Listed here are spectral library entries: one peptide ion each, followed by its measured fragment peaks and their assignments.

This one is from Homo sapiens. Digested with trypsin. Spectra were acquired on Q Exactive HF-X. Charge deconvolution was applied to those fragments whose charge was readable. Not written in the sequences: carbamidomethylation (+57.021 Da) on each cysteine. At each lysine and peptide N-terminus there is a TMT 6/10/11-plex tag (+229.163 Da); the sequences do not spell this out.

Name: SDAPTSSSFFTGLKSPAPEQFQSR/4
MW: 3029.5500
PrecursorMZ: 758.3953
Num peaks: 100
101.071 42 imm Q
102.055 36 imm E
103.054 43
110.072 336
120.081 999 imm F
136.076 88
141.103 29 int. AP-CO
155.082 29
157.061 37
158.093 31 y1-NH3
159.092 83
169.098 38 int. AP
173.150 45
175.120 139 y1
176.160 37
181.098 36 int. PT-H2O
185.093 44 int. SP
186.153 31
188.160 34
199.108 60 int. PT
207.114 38
223.156 26
226.083 41
227.103 60 int. PE
230.171 733 tag ion
236.092 36
248.182 41
249.124 29 int. FT
251.151 46
262.152 28 y2
264.088 65
267.150 33
283.145 31
313.244 40
315.260 26
330.272 33
331.219 38
343.255 31
355.161 71 int. PEQ
376.277 108
386.261 50
411.156 67
430.286 38
432.230 302 b2
433.298 77
445.298 26 int. KS
447.314 40
473.294 26
475.272 41 a3
503.268 520 b3
528.373 58 int. GLK
537.280 45 y4
543.336 29
544.330 28
600.321 64 b4
615.404 37 int. GLKS
629.421 55 int. TGLK
645.377 65
655.363 93
665.338 103 y5
673.372 60 a5
683.357 143 b5-H2O
701.369 234 b5
715.421 60
716.454 31
742.395 34
752.380 74
770.390 249 b6-H2O
776.488 28
788.401 76 b6
794.379 36 y6
803.502 31
821.401 69
839.413 66
857.424 68 b7-H2O
875.426 49 b7
891.434 296 y7
909.438 29
926.443 124
944.454 251 b8-H2O
962.465 137 b8
1059.525 199 y9
1109.534 53 b9
1146.556 130 y10
1360.754 68
1503.818 93 y11
1518.785 32
1616.893 39 y12
1618.831 37
1673.922 214 y13
1774.971 235 y14
1863.036 28
1886.016 29
1923.041 164
1963.111 38
2070.114 60
2110.184 69
2117.203 47
2223.262 52
2541.445 49
Confidence in the match: 0.99

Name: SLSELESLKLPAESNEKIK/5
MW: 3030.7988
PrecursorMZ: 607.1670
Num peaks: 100
102.055 230 imm E
110.072 227
120.081 149
136.076 52
141.103 92 int. PA-CO
155.082 30
169.098 112 int. PA
173.129 39 int. LS-CO
173.150 36
175.119 58
176.160 32
188.160 31
199.072 59 int. SE-H2O
201.124 26 int. LS
215.140 27 int. EL-CO
217.082 31 int. SE
230.171 999 tag ion
243.135 51 int. EL
248.181 100
282.182 23 int. LPA
298.141 48 int. PAE
302.151 22
312.156 30
313.245 76
317.203 88 b1
330.271 102
376.277 248 y1
387.264 26
430.287 126 b2
443.355 30
447.314 27
468.278 62
471.350 109 y2-H2O
473.330 31
489.325 24 a3
489.361 85 y2
499.309 96 b3-H2O
499.345 51
517.320 158 b3
530.388 29
558.383 264 int. SLK
581.362 57
618.368 113 a4
628.352 89 b4-H2O
646.363 799 b4
669.415 54
671.467 34 int. SLKL
687.425 90 int. ESLK
735.437 43
759.446 288 b5
771.514 110
800.512 30
803.576 33
846.620 137 y3
854.511 35
882.506 23
888.490 85 b6
957.512 80 b7-H2O
975.522 82 b7
975.663 57 y4
985.520 26
988.694 22
1019.613 33
1090.706 185
1169.589 28
1176.739 270 y6
1188.774 32
1221.693 22
1239.782 76
1287.767 47 y7-H2O
1288.656 33
1289.736 22
1299.723 24
1305.782 210 y7
1317.748 146
1317.823 35
1352.864 37
1376.819 255 y8
1417.873 98 a9
1427.856 67 b9-H2O
1445.865 531 b9
1456.857 84 y9-NH3
1473.872 944 y9
1491.914 26
1514.755 28
1530.954 35
1542.753 135
1559.954 97
1586.954 64 y10
1664.029 111
1680.811 31
1756.176 22
1820.147 383
1944.215 128 y11
1989.214 35
2058.303 64
2145.336 264
2256.365 38 y14-NH3
2274.378 102
2386.457 28 y15
Confidence in the match: 0.99

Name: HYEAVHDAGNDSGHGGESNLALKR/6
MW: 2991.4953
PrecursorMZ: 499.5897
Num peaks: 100
102.055 50 imm E
110.072 999 imm H
112.087 14 imm R-NH3
119.049 22
136.076 384 imm Y
150.067 15
158.093 18 y1-NH3
159.077 47 int. DA-CO
166.062 14
167.093 53 int. GH-CO
170.121 183
172.072 19 int. GN
173.150 36
175.119 140 y1
175.157 16
176.160 22
178.061 13
181.109 18
184.119 49 b1++
185.056 14
187.072 30 int. DA
188.160 15
195.088 57 int. GH
201.088 17 int. EA
202.082 16 int. SN
214.885 25
230.078 12 int. ND
230.171 315 tag ion
237.135 15 int. VH
244.093 14 int. DAG
253.094 92 int. HD
264.110 14
265.120 33 int. YE-CO
287.100 14 int. GND
293.114 34 int. YE
324.131 13 int. HDA
339.235 76 a1
352.161 14 int. VHD
364.151 20 int. YEA
367.230 309 b1
376.277 47
381.153 21 int. HDAG
386.261 14
423.200 14 int. AVHD
459.624 14
471.348 22 int. LK
502.299 22 a2
515.352 33 y2-NH3
530.294 72 b2
580.354 13 y8++
585.431 17
628.437 34 y3-NH3
631.342 46 a3
645.463 31 y3
659.337 254 b3
687.364 44
699.473 34 y4-NH3
702.379 13 a4
716.500 69 y4
730.374 459 b4
782.522 26
801.448 46 a5
829.443 139 b5
829.584 40 y5
922.509 27
938.507 126 a6
943.625 21 y6
966.502 150 b6
981.572 14
998.597 346
1009.543 32
1030.660 101 y7
1059.600 16
1063.521 16 b7-H2O
1081.530 239 b7
1116.619 95
1152.568 41 b8
1161.707 23
1209.589 56 b9
1216.725 118 y9
1256.722 34 y10-NH3
1273.746 517 y10
1276.801 119
1323.631 56 b10
1339.793 20
1341.804 15
1346.884 13
1393.784 15 y11-NH3
1410.805 184 y11
1432.794 55
1432.921 463
1438.660 40 b11
1467.827 54 y12
1490.658 20
1496.920 113
1536.850 17 y13-H2O
1554.859 63 y13
1669.886 40 y14
1840.948 17 y16
1911.988 19 y17
Confidence in the match: 0.99

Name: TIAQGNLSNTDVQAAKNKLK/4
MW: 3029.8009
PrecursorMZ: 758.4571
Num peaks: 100
101.071 166 imm Q
110.071 158
112.087 58
120.081 247
136.076 437
155.126 79
156.123 82
158.130 52
158.137 63
172.072 126 int. GN
173.150 128
175.119 167
175.157 55
176.160 76
186.153 58
200.103 70 int. AQ
201.124 50 int. LS
202.083 82 int. SN
216.098 102 int. NT
228.135 59 int. NL
230.171 922 tag ion
248.181 72
256.127 58
272.172 170
283.104 87
298.141 82
300.131 57 int. QGN
303.224 74 a1
331.219 302 b1
352.199 52
369.225 58
376.277 294 y1
407.239 50
416.308 80 a2
418.158 53 int. SNTD
444.303 482 b2
487.343 63
488.771 69
489.361 116 y2
515.340 772 b3
532.367 131
543.290 126
615.405 84 a4
626.339 114
643.401 574 b4
700.421 496 b5
769.443 130
786.471 148 a6
796.442 138
813.474 143
814.464 963 b6
846.620 61 y3
924.492 59
927.548 376 b7
960.661 134 y4
976.535 56
997.556 87 b8-NH3
1014.581 148 b8
1185.589 98
1270.679 52
1298.671 74
1317.922 163 y5
1344.699 84 b11
1388.960 313 y6
1396.845 105
1459.997 470 y7
1530.000 200
1571.034 155 y8-NH3
1588.056 559 y8
1623.953 97
1624.957 151
1646.032 56
1687.124 999 y9
1724.025 317
1731.919 300
1802.153 388 y10
1860.124 61
1892.118 74
1903.201 381 y11
1947.152 93
1961.137 82
2000.223 144 y12-NH3
2017.243 377 y12
2087.256 199 y13-NH3
2104.275 615 y13
2118.104 54
2200.345 53 y14-NH3
2217.364 93 y14
2256.192 152
2274.200 824
2371.404 53 y16-NH3
2388.428 79 y16
2499.469 54 y17-NH3
2851.679 100
2857.669 249
2873.695 314
2876.700 164
2996.777 146
3013.795 463
3031.822 297
Confidence in the match: 0.99

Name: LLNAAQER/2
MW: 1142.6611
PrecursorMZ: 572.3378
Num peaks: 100
101.071 88 imm Q
102.055 66 imm E
110.072 185
112.087 65 imm R-NH3
115.050 120
115.087 42
116.071 60
120.081 44
136.076 58
143.118 24
155.082 30
155.126 21
156.124 21
158.093 110 y1-NH3
158.136 20
169.098 21
169.134 108
173.150 57
175.119 482 y1
175.157 24
176.160 34
183.077 40
185.093 33
186.088 23
186.154 54
187.145 219
188.160 58
197.129 51
198.088 39
200.104 22
212.104 24
213.088 38
214.233 23
214.242 42
215.140 93
216.099 56
226.119 22
227.103 21
228.135 20
229.119 23
229.130 20
229.168 26
230.171 999 tag ion
240.099 35
241.083 28
248.182 42
268.166 35
269.125 42
287.136 43 y2-NH3
299.172 28 int. LNA
301.209 38
304.162 30 y2
312.156 24
313.245 25
315.260 133 a1
330.167 58
330.271 23
351.224 53
376.277 275
380.158 20
386.261 22
397.184 27
398.168 33
411.188 20
415.194 25 y3-NH3
429.267 47
446.293 29
456.339 90 b2
460.225 25
471.314 35
473.332 46
485.328 33
487.308 33
503.258 20 y4
505.320 235
529.331 24
557.326 114
570.383 205 b3
574.296 34 y5
604.389 84
613.426 38 a4
641.420 210 b4
656.395 27
671.312 29 y6-NH3
684.464 26 a5
685.503 225
688.339 70 y6
701.441 333
712.457 147 b5
801.423 145 y7
816.469 44
840.517 46 b6
914.509 70
969.516 22
985.546 53
986.545 280
988.556 133
989.554 214
1126.646 28
1143.670 509 prec
Confidence in the match: 0.99

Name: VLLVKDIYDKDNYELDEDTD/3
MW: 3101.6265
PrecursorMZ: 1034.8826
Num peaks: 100
102.055 29 imm E
110.071 74
120.081 42
136.076 65 imm Y
138.055 31
155.126 60
156.102 86
156.123 49
158.130 33
158.136 47
173.150 99
175.119 51
175.157 44
176.160 69
181.097 28
186.153 60
188.160 58
189.088 50
195.113 46
217.082 130 y2-H2O
229.119 29
230.171 999 tag ion
235.093 97 y2
245.077 62
248.181 49
301.244 229 a1
310.140 28
313.244 29
329.239 344 b1
332.109 41 y3-H2O
360.105 47 int. DED
376.276 88
414.328 29 a2
442.324 259 b2
473.293 63
473.330 37
555.408 222 b3
654.477 125 b4
798.532 29
864.469 34
969.637 58
972.641 41
1011.735 99 b5
1028.754 31
1107.555 43
1126.763 744 b6
1240.850 91
1262.794 43
1351.617 27
1360.807 44
1399.878 35
1510.946 85
1517.939 409 b9
1536.960 30
1585.702 31 y11
1622.017 56
1648.030 38
1662.986 28
1733.084 42
1759.100 46
1834.103 133
1875.196 45 b10
1894.213 28
1948.139 63
1981.238 28
1990.225 96 b11
1991.226 419
2007.251 82
2077.271 28
2085.215 42
2105.266 217
2111.206 63
2240.341 150
2242.255 68
2268.338 157
2297.259 44
2353.330 33
2369.380 149
2397.378 533
2468.361 73
2470.365 108
2482.465 53
2510.463 115
2597.386 37
2607.467 75 b16-NH3
2625.489 658
2712.429 88
2726.536 29
2754.529 69
2851.540 69 b18-NH3
2869.560 416
2925.598 32
2929.490 30
2946.527 86
2952.588 36 b19-NH3
3001.870 38
3067.896 29
3085.632 83
3085.913 73
3103.641 270
Confidence in the match: 0.99